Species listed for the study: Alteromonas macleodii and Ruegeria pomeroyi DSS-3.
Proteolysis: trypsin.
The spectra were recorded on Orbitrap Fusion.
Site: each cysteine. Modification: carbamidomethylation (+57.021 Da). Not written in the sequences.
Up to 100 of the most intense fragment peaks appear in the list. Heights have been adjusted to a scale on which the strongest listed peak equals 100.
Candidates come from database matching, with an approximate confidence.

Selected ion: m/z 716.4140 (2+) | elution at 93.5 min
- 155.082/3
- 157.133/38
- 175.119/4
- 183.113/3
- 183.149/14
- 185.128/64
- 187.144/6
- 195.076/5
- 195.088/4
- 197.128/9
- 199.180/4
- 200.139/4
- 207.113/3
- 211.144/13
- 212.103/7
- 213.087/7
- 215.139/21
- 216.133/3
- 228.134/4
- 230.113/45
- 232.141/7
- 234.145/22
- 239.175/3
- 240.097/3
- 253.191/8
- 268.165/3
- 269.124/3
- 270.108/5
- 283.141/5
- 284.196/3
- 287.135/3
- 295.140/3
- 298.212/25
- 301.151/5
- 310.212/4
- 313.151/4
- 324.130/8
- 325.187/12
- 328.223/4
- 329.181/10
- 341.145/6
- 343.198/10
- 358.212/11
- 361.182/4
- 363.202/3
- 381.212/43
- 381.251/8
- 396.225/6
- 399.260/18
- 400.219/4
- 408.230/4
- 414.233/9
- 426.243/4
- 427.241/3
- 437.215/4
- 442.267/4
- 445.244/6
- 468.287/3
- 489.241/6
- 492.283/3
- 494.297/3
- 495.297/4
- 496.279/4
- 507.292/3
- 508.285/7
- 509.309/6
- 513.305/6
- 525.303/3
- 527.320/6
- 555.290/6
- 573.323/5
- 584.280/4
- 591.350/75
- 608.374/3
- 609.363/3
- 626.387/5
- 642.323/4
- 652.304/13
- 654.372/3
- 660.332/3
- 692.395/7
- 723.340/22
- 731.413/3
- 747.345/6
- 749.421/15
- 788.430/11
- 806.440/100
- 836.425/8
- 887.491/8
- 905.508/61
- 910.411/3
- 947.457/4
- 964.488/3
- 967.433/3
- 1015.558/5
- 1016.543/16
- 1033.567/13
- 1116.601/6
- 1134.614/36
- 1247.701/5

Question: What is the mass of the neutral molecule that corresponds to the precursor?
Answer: The calculation (m/z − 1.00728) × 2 returns 1430.813 Da.

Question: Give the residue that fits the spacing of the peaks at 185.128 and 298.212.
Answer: Spacing 113.084 -> leucine or isoleucine (L/I), residue mass 113.084.

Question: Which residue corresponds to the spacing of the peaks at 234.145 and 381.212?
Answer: The spacing of 147.067 matches phenylalanine (F), whose residue mass is 147.068.

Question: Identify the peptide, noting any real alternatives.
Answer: ALITQVGGTPIFSK, probability 99%

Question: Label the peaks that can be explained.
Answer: a2+ = 157.13, internal PI-CO = 183.15, b2+ = 185.13, internal IT-CO = 187.14, internal IT-H2O = 197.13, internal QV-CO = 200.14, internal PI = 211.14, internal TQ-H2O = 212.10, internal IT = 215.14, y2-H2O+ = 216.13, internal QV = 228.13, internal TQ = 230.11, y2+ = 234.15, b3+ = 298.21, internal LIT-H2O = 310.21, internal GGTP = 313.15, internal ITQ-H2O = 325.19, internal LIT = 328.22, internal TQV = 329.18, internal ITQ = 343.20, internal PIF = 358.21, y3-H2O+ = 363.20, y3+ = 381.21, b4-H2O+ = 381.25, b4+ = 399.26, internal ITQV = 442.27, internal PIFS = 445.24, y4+ = 494.30, y10-H2O++ = 508.29, b5-H2O+ = 509.31, b5+ = 527.32, y5+ = 591.35, b6-H2O+ = 608.37, b6-NH3+ = 609.36, b6+ = 626.39, y6+ = 692.40, y7-H2O+ = 731.41, y7+ = 749.42, y8-H2O+ = 788.43, y8+ = 806.44, y9-H2O+ = 887.49, y9+ = 905.51, y10-H2O+ = 1015.56, y10-NH3+ = 1016.54, y10+ = 1033.57, y11-H2O+ = 1116.60, y11+ = 1134.61, y12+ = 1247.70
Probable second peptide in the scan: GHELFYYGPDQLAYQEGR/3 at m/z 715.00, with y1+ = 175.12, b2+ = 195.09, y2+ = 232.14, b3+ = 324.13, y3+ = 361.18, b4+ = 437.22, y4+ = 489.24, b5+ = 584.28, y5+ = 652.30, y6+ = 723.34, b6+ = 747.35, y7+ = 836.43, b7+ = 910.41, y8+ = 964.49, b8+ = 967.43